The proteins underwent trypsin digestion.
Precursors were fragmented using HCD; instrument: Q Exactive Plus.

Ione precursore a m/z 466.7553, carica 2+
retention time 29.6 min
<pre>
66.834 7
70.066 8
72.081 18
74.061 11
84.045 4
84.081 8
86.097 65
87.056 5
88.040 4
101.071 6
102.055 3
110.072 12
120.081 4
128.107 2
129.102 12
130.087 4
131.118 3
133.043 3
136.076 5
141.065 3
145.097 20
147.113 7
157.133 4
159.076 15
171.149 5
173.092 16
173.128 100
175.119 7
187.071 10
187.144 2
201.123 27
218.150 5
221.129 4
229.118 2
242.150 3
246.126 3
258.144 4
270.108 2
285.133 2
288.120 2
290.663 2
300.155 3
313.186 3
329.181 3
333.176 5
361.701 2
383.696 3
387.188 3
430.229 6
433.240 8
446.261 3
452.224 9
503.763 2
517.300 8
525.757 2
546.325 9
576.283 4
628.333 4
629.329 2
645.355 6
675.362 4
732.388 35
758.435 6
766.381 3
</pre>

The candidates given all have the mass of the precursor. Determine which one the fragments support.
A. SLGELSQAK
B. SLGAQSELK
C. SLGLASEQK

Best fit: A

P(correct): 99%
Fragment annotation: 84.045 = imm(E-H2O) | 84.081 = imm(K-NH3) | 86.097 = imm(L/I) | 101.071 = imm(Q) | 102.055 = imm(E) | 129.102 = y(1)-H2O | 130.087 = y(1)-NH3 | 147.113 = y(1) | 159.076 = internal-GE-CO | 173.128 = a(2) | 187.071 = internal-GE | 201.123 = b(2) | 218.150 = y(2) | 258.144 = b(3) | 300.155 = internal-LGE | 329.181 = y(3)-NH3 | 387.188 = b(4) | 433.240 = y(4) | 546.325 = y(5) | 675.362 = y(6) | 732.388 = y(7)